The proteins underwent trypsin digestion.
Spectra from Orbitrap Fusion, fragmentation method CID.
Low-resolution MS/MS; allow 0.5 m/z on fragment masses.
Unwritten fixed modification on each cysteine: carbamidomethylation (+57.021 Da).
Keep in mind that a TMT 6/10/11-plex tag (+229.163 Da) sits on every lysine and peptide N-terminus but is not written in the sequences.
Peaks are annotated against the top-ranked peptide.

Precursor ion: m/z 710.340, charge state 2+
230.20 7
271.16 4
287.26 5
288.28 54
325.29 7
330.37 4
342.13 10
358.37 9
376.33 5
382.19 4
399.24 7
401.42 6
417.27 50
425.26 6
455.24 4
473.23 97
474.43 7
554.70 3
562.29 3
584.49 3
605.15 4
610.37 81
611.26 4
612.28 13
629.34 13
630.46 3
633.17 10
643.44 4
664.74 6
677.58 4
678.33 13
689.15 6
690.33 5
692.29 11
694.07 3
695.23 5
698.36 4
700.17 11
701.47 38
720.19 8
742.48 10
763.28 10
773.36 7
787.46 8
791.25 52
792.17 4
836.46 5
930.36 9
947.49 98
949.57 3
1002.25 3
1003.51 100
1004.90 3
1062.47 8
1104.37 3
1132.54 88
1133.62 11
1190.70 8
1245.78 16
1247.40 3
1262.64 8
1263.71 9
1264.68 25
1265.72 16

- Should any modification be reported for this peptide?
  No, none.

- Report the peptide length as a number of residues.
  The peptide has 11 residues.

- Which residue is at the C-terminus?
  R (arginine).

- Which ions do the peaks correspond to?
  y2-17 = 271.16; b1 = 287.26; y2 = 288.28; a2 = 330.37; b2 = 358.37; y3-18 = 399.24; y3 = 417.27; b3-18 = 455.24; b3 = 473.23; y5-17 = 612.28; y5 = 629.34; y5 13C = 630.46; b4 = 633.17; a5 = 692.29; y6 = 700.17; precursor-18(2+) = 701.47; b5 = 720.19; b6-18 = 773.36; y7 = 787.46; b6 = 791.25; b6 13C = 792.17; y8-17 = 930.36; y8 = 947.49; b8 = 1003.51; y9 = 1062.47; b9 = 1132.54; b10 = 1245.78

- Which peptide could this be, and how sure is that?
  GADCSAPDEIR (0.99)